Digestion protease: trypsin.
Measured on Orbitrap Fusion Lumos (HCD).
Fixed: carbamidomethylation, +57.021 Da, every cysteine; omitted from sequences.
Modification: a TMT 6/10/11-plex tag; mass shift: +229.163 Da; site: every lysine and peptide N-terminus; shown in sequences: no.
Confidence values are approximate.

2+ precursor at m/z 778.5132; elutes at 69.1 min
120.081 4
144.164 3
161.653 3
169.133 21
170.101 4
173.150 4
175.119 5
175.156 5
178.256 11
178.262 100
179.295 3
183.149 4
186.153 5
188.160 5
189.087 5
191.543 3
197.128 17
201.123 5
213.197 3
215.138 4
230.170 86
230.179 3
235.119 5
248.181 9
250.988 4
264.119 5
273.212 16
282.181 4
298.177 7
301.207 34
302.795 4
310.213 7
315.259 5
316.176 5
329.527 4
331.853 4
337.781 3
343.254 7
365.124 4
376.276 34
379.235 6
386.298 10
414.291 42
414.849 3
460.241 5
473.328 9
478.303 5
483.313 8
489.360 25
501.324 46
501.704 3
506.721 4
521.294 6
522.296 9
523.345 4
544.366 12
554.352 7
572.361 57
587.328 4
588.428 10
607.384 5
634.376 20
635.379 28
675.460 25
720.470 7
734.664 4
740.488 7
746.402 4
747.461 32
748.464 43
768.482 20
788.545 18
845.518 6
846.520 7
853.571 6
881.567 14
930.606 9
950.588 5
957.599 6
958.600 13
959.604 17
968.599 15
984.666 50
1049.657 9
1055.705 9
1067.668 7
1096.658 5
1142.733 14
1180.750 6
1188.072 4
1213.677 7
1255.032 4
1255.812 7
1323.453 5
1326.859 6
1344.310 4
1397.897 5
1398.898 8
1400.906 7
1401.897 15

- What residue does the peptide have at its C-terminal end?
  That is lysine (K).

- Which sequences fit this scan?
  ALSAPVLSVLK (confident)

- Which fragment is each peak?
  376.276: y1; 489.360: y2; 588.428: y3; 675.460: y4; 788.545: y5; 984.666: y7; 1055.705: y8; 1142.733: y9; 1255.812: y10; 301.207: b1; 414.291: b2; 501.324: b3; 572.361: b4; 768.482: b6; 881.567: b7; 968.599: b8; 1067.668: b9; 1180.750: b10; 483.313: b3-H2O; 554.352: b4-H2O; 950.588: b8-H2O; 1049.657: b9-H2O; 273.212: a1; 386.298: a2; 473.328: a3; 544.366: a4; 740.488: a6; 853.571: a7; 169.133: int(PV-CO); 197.128: int(PV); 201.123: int(LS); 310.213: int(PVL); 230.170: tag ion
Further peaks fit a co-eluting peptide: FGSLLPIHPVTSG [z=2] - 264.119: y3; 460.241: y5; 521.294: b3; 634.376: b4; 747.461: b5; 957.599: b7